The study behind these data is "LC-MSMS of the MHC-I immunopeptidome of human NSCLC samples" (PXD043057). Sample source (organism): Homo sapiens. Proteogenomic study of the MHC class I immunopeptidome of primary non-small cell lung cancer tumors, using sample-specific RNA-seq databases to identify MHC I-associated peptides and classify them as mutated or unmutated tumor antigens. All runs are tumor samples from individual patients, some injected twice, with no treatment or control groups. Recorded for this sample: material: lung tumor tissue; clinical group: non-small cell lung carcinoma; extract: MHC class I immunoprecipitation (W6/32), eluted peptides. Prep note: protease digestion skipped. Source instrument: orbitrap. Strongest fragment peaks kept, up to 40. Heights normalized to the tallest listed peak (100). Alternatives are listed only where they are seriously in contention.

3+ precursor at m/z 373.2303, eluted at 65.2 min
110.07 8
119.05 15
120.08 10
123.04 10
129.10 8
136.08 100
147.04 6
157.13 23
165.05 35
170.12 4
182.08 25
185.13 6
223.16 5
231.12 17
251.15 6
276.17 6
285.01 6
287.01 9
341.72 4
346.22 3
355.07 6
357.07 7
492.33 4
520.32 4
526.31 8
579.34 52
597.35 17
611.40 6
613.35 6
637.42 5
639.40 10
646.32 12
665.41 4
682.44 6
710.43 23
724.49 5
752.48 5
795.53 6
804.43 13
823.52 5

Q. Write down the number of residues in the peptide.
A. Residues: 9.

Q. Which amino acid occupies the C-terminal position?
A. It is tyrosine (Y).

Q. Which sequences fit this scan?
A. ALFKHILLY
Conf.: 99%

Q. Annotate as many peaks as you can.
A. y1 182.08 | b2 185.13 | b5 597.35 | b6 710.43 | b7 823.52 | b5-H2O 579.34 | a2 157.13 | a6 682.44 | a7 795.53 | internal HI-CO 223.16 | internal HI 251.15 | internal FK 276.17 | internal KHIL 492.33 | internal LFKH 526.31 | H immonium 110.07 | F immonium 120.08 | Y immonium 136.08

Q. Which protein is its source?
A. Protein DOP1B (DOP1B, Q9Y3R5), residues 1223 to 1231.

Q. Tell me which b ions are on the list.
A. b2, b5, b6 and b7.

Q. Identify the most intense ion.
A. Peak at m/z 136.08, assigned Y immonium: the immonium ion of tyrosine.

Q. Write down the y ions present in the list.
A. y1.